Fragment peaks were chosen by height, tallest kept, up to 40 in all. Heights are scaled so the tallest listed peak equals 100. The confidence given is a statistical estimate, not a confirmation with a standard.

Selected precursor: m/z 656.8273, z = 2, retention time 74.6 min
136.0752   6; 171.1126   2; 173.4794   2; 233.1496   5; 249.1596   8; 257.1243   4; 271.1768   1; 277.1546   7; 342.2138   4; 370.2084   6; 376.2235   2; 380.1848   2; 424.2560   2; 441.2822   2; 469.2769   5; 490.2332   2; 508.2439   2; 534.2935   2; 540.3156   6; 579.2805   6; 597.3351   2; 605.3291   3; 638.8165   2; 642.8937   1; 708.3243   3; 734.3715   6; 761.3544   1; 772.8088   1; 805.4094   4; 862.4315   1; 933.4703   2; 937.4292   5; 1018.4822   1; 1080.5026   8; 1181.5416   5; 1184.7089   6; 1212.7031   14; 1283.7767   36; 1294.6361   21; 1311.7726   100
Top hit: YLVSAAEAGAM(+15.99)TL
Assignment confidence: 99%
Lower-ranked matches: none found
Modifications: oxidation on M11
Formula: C57H93N13O20S
Monoisotopic mass: 1311.6381 Da
Mass error: +1.5 ppm
Protein: Solute carrier family 25 member 32 (SLC25A32, Q9H2D1)
Neutral mass: 1311.640 Da
Fragment matches:
136.0752  immonium Y
233.1496  y_2
249.1596  a_2
277.1546  b_2
376.2235  b_3
380.1848  y_3
490.2332  y_5-18
508.2439  y_5
534.2935  b_5
579.2805  y_6
605.3291  b_6
708.3243  y_7
734.3715  b_7
761.3544  y_8-18
805.4094  b_8
862.4315  b_9
933.4703  b_10
937.4292  y_10
1018.4822  y_11-18
1080.5026  b_11
1181.5416  b_12

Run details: Sample organism: Homo sapiens. Sample conditions: run type: fraction series; strain: SK-N-MC expressing HLA-A*02:01; material: cells; health: Ewing sarcoma; treatment: untreated; extract: HLA class I peptides (bb7.2 immunoprecipitation); fraction: 1. Note that the peptides were measured with no protease digestion. The instrument in this experiment was Orbitrap Fusion.